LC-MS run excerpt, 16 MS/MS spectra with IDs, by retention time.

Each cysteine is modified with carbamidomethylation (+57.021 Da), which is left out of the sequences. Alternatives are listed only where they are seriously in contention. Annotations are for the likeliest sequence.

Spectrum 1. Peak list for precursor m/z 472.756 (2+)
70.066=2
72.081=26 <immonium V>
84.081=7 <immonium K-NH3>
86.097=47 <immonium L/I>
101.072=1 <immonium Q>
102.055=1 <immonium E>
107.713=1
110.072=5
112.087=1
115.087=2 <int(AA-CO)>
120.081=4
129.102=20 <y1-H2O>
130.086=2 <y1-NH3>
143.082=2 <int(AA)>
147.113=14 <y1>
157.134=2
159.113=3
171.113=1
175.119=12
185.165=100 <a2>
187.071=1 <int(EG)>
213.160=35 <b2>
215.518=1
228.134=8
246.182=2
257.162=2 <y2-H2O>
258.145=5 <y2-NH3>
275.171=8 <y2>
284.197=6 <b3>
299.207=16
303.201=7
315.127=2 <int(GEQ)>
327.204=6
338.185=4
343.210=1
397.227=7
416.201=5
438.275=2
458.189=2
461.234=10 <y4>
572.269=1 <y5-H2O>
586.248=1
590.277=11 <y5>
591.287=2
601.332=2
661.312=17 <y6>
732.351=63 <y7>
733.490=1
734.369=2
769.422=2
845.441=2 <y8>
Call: VIAAEGEQK (prob. 99%)
Elemental formula: C40H69N11O15
Observed mass: 943.497 Da

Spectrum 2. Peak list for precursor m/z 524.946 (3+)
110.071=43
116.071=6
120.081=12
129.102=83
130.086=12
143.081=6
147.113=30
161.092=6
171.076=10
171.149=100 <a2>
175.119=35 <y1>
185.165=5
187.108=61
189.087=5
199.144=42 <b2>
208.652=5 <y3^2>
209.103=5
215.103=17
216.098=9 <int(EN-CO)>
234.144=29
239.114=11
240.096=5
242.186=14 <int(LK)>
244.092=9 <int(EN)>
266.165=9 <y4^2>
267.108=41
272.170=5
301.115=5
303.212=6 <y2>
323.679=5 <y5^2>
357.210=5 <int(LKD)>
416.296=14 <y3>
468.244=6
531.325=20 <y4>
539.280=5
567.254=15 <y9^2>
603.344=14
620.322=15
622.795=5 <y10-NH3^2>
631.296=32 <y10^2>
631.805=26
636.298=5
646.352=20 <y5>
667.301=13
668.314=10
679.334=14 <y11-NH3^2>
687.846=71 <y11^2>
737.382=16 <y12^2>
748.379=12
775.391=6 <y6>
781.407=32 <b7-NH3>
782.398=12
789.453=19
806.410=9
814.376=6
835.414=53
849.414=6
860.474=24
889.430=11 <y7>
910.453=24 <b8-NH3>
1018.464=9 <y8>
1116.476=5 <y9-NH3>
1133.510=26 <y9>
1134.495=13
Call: VVLKDENEDDLKR (prob. 99%)
Elemental formula: C66H113N19O25
Observed mass: 1571.816 Da

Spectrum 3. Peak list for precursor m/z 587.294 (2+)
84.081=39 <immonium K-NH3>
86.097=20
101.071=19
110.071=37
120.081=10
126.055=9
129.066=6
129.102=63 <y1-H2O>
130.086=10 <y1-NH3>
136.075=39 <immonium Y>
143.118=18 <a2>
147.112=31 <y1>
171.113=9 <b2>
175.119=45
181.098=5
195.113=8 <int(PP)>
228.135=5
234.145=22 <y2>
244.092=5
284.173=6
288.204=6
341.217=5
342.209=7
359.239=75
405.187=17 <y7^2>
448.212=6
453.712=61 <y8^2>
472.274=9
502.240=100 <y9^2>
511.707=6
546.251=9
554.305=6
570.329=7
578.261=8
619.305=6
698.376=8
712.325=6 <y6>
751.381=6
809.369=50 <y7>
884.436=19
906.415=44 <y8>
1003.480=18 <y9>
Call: VAPPPGYEESK (prob. 99%)
Elemental formula: C53H80N12O18
Observed mass: 1172.573 Da

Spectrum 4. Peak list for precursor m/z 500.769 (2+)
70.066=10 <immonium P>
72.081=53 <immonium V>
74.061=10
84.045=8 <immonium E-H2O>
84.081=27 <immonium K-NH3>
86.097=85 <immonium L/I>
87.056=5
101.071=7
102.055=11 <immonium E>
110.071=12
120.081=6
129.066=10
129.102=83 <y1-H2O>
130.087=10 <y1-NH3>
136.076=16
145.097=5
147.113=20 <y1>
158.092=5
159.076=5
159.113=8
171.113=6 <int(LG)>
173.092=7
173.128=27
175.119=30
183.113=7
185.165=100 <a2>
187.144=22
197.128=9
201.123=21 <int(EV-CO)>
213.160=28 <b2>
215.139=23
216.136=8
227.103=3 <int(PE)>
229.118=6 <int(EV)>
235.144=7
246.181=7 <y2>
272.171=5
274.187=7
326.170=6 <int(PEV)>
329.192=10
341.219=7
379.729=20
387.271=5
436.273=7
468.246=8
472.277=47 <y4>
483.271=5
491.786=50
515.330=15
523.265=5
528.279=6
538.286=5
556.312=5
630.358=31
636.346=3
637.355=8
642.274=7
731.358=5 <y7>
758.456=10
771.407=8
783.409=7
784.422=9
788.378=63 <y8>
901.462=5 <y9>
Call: VLGGSDPEVK (prob. 99%)
Elemental formula: C43H73N11O16
Observed mass: 999.523 Da

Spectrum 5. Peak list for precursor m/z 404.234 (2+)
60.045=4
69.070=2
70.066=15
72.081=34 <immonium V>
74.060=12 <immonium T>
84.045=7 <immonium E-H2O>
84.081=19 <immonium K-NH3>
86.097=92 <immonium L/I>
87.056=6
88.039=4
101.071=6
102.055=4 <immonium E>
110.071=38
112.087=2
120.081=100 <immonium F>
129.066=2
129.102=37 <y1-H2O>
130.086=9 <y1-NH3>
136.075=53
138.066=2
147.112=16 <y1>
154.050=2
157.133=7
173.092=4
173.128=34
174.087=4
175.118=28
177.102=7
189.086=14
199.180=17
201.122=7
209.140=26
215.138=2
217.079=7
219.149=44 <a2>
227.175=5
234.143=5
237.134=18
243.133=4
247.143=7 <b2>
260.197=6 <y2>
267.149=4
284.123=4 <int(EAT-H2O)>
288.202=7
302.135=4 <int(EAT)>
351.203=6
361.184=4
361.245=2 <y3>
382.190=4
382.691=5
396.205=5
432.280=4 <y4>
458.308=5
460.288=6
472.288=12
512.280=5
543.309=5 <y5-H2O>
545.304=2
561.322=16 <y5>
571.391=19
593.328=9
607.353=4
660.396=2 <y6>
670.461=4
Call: FVEATLK (prob. 99%)
Elemental formula: C38H62N8O11
Observed mass: 806.453 Da

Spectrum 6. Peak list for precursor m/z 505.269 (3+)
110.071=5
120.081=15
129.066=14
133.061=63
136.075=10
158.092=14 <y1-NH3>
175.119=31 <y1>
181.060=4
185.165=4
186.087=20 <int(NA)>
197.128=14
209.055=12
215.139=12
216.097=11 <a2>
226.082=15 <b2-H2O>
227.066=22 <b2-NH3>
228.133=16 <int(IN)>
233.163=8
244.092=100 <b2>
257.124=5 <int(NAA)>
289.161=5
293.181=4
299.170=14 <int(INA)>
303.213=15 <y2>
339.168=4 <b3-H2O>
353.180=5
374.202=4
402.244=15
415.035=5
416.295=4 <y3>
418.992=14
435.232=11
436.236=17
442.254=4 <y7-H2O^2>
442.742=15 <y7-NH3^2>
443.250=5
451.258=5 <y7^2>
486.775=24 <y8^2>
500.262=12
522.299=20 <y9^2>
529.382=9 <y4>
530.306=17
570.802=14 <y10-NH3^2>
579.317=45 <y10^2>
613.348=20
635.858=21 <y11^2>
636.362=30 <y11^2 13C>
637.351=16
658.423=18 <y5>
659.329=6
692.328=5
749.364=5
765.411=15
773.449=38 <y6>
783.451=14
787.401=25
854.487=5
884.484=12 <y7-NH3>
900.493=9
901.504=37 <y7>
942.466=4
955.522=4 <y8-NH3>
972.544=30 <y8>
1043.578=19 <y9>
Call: DQINAAQDELIKR (prob. 99%)
Elemental formula: C63H108N20O23
Observed mass: 1512.785 Da
Looks chimeric with: RPM[Oxidation]VILGAEQLNR [z=3] - y2 289.161, y3 402.244, b4 500.262, y4 530.306, b5 613.348, b7 783.451, y7 787.401, b8 854.487, y8 900.493

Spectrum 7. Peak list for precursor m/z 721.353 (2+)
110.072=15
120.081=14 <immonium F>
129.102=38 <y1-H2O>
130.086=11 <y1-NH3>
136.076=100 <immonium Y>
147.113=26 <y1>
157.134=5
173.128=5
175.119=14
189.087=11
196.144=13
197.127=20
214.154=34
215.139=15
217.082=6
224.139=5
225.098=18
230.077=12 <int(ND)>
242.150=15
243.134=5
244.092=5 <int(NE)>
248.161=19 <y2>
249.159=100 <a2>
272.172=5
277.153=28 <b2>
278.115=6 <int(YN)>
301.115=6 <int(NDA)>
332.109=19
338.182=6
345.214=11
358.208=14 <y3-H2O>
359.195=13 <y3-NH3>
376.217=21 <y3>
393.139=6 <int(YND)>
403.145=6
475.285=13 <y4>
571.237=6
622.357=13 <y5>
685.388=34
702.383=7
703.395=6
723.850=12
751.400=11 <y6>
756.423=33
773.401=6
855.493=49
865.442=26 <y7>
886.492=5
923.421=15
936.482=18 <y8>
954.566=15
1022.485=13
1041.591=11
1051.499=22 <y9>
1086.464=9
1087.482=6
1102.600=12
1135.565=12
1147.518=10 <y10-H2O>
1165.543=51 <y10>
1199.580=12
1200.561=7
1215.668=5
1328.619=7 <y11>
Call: IYNDANEFVQTK (prob. 99%)
Elemental formula: C64H96N16O22
Observed mass: 1440.691 Da

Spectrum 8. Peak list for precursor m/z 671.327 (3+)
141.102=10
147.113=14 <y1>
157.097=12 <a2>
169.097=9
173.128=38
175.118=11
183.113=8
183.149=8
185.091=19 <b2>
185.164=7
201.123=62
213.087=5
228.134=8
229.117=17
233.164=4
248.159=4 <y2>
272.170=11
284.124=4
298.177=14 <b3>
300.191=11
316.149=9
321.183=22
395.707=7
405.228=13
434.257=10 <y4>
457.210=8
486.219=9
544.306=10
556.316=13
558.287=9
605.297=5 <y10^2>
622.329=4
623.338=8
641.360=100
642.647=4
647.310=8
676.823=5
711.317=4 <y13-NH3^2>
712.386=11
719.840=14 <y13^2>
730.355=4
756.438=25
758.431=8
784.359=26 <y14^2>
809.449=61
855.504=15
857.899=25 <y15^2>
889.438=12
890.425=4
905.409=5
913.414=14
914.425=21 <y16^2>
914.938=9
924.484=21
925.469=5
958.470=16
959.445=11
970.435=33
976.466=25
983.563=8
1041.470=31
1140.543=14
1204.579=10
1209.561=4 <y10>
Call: SPLFESAAPYREDDVSTK (prob. 90%)
Elemental formula: C88H134N22O32
Observed mass: 2010.959 Da
Looks chimeric with: DLSKNPYASIDPAPPAQTK [z=3] - b2 229.117, b3 316.149, y5 544.306, b5 558.287, y6 641.360, y8 809.449, b8 889.438, b9 976.466, b11 1204.579

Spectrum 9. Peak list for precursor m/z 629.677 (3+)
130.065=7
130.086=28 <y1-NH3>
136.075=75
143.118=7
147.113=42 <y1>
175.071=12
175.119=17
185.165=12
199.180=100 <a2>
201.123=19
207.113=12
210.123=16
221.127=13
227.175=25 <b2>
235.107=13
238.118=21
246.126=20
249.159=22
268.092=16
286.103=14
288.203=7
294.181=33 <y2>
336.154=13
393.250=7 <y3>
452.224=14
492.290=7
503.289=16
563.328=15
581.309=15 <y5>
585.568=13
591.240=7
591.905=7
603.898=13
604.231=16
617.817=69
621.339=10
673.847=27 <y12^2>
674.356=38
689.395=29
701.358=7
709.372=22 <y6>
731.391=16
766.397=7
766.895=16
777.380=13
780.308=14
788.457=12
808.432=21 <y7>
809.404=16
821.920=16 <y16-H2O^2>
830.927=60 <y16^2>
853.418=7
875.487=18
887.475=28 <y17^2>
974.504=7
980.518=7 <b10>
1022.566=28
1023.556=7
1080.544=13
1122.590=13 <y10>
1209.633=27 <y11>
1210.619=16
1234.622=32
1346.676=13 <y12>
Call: ILGSGLHSSQVVQGMVFK (prob. 99%)
Elemental formula: C84H139N23O24S
Observed mass: 1886.009 Da

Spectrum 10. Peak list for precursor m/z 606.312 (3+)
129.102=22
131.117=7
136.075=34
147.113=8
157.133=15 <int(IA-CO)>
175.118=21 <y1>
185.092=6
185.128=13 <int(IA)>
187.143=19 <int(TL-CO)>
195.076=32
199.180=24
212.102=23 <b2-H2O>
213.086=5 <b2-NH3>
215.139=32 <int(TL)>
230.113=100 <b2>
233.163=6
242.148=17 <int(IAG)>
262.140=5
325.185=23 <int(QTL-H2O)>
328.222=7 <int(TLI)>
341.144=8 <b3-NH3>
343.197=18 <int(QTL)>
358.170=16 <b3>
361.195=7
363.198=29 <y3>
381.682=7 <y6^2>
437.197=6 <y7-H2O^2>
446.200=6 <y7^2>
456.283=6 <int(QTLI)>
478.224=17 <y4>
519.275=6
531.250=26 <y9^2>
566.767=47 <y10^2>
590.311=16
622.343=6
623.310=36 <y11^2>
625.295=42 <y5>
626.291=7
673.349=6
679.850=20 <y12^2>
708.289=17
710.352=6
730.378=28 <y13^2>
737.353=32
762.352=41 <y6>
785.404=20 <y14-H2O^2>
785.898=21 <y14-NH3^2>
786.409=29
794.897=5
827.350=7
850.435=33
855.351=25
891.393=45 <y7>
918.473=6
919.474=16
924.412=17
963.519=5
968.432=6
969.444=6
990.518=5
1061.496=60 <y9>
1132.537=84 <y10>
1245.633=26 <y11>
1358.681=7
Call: TQQTLIAGIEHFDTSR (prob. 99%)
Elemental formula: C78H125N23O27
Observed mass: 1815.914 Da
Looks chimeric with: GHQGPCAFLIM[Oxidation]ASGLDK [z=3] - y1 147.113, y2 262.140, y5 519.275, y6 590.311, b7 708.289, y8 850.435, b8 855.351, y9 963.519, b9 968.432

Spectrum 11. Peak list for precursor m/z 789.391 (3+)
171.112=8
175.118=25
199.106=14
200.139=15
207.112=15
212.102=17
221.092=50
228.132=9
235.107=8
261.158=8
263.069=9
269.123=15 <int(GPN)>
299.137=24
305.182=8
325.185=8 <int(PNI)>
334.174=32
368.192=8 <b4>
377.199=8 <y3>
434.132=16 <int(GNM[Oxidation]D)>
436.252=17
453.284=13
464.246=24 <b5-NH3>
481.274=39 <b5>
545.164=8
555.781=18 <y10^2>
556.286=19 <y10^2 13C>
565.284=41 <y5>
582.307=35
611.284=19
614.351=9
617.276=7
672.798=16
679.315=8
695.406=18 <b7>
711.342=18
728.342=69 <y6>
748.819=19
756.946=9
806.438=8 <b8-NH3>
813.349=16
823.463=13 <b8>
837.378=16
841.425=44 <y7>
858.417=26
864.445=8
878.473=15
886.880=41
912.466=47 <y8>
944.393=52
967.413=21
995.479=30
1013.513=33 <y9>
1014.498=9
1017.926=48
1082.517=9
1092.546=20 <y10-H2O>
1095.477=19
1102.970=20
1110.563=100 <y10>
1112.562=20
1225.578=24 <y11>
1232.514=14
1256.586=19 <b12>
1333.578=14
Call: VGPNITLQGNM[Oxidation]DPTALYSTTEK (prob. 99%)
Elemental formula: C101H164N26O37S
Observed mass: 2365.151 Da
Looks chimeric with: YGLFDFEYTHQCQGTSEASK [z=3] - b2 221.092, y3 305.182, b3 334.174, y9 967.413, y12 1333.578

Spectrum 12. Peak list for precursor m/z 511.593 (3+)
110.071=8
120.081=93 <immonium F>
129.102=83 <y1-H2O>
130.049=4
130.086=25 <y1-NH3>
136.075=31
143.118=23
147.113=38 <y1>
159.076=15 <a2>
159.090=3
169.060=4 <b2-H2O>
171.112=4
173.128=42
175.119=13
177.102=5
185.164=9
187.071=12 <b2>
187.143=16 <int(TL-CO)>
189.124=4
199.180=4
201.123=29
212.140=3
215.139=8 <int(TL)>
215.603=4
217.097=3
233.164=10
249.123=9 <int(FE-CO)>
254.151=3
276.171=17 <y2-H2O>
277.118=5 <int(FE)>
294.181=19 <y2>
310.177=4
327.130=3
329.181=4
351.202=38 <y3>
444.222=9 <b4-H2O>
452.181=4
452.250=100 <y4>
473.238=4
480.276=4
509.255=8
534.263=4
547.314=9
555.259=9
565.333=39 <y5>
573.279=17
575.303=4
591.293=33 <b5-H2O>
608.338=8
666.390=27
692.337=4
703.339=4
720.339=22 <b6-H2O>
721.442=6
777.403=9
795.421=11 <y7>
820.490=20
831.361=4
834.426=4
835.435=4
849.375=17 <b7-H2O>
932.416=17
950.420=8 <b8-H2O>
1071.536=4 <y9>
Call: EGFKFEETLTGFK (prob. 99%)
Elemental formula: C72H105N15O22
Observed mass: 1531.757 Da

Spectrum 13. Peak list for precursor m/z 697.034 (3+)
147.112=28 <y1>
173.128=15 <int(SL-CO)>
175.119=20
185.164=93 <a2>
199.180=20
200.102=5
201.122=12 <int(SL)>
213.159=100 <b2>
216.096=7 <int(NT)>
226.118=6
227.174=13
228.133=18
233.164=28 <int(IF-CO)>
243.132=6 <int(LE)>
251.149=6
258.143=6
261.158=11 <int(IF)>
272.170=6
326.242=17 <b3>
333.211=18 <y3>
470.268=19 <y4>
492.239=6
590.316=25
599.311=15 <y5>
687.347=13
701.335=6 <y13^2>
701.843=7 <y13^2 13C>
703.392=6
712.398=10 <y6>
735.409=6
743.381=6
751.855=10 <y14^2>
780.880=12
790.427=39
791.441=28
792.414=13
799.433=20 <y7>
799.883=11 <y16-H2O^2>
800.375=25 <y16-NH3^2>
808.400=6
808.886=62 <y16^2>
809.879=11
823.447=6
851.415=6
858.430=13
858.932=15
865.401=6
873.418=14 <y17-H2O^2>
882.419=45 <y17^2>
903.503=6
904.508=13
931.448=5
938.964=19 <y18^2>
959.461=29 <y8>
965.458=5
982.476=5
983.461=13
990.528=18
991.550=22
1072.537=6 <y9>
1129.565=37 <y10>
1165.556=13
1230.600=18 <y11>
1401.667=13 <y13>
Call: IVIFGGTGNTGLCSLEHSVK (prob. 90%)
Elemental formula: C91H149N25O29S
Observed mass: 2088.080 Da

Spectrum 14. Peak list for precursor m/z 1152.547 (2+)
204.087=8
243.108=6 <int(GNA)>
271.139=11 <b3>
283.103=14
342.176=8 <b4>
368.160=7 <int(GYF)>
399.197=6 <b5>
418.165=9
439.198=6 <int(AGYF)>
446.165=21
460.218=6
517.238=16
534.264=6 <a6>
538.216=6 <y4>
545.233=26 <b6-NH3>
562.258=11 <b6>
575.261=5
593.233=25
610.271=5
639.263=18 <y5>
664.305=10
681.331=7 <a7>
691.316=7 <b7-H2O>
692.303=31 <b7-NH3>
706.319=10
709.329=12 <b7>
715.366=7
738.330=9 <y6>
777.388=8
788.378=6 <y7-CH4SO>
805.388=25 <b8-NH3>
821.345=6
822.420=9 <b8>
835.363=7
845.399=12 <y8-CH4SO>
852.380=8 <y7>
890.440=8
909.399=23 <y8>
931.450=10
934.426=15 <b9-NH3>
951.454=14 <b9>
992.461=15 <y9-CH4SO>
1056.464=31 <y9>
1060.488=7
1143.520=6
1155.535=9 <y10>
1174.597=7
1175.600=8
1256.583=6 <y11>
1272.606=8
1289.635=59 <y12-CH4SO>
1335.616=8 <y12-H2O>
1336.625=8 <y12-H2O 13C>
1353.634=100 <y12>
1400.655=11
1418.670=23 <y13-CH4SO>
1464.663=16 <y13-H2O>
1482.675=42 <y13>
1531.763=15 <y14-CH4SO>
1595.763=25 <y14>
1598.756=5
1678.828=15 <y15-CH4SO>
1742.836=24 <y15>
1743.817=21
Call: VGNAGYFIEPTVFGNVTDEM[Oxidation]K (prob. 99%)
Elemental formula: C103H154N24O34S
Observed mass: 2303.079 Da

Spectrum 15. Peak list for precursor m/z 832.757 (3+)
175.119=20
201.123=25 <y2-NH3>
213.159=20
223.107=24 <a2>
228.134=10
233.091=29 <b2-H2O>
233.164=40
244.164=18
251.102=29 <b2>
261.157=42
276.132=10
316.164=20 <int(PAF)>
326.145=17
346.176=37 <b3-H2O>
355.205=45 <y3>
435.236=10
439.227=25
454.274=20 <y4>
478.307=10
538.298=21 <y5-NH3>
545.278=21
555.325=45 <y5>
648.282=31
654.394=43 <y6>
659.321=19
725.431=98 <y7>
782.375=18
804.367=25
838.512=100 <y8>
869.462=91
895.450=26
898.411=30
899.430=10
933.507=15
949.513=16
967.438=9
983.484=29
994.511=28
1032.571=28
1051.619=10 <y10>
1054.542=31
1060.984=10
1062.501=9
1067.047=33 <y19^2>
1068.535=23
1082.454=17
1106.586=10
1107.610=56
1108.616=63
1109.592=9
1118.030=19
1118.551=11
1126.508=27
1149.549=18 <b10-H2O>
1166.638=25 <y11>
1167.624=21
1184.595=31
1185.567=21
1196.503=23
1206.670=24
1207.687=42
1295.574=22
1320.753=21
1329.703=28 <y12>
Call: YSLPAFTCNLYDNVLAVTVHAK (prob. 99%)
Elemental formula: C114H174N28O33S
Observed mass: 2495.249 Da

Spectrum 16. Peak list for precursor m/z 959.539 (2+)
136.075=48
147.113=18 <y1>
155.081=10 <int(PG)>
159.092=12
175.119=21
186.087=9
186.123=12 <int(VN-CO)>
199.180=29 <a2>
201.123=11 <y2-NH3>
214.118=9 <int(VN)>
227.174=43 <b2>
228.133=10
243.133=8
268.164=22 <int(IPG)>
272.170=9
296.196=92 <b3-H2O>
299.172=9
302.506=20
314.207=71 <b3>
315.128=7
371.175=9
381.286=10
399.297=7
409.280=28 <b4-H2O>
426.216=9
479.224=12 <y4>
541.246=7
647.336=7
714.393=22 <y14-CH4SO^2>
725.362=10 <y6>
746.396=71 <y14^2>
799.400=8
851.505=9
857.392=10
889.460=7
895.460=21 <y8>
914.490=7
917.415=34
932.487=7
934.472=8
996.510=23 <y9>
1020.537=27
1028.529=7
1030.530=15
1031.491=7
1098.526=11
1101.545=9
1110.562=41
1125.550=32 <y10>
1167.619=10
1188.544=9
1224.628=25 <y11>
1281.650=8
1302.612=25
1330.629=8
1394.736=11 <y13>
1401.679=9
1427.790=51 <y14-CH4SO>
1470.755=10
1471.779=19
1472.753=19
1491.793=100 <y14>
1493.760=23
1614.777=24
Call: LLSIPGLVETGLFVNM[Oxidation]AK (prob. 99%)
Elemental formula: C88H148N20O25S
Observed mass: 1917.063 Da

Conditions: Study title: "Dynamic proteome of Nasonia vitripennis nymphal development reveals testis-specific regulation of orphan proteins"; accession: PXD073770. The sample analysed here came from Nasonia vitripennis. The digestion used trypsin. The instrument was Q Exactive HF.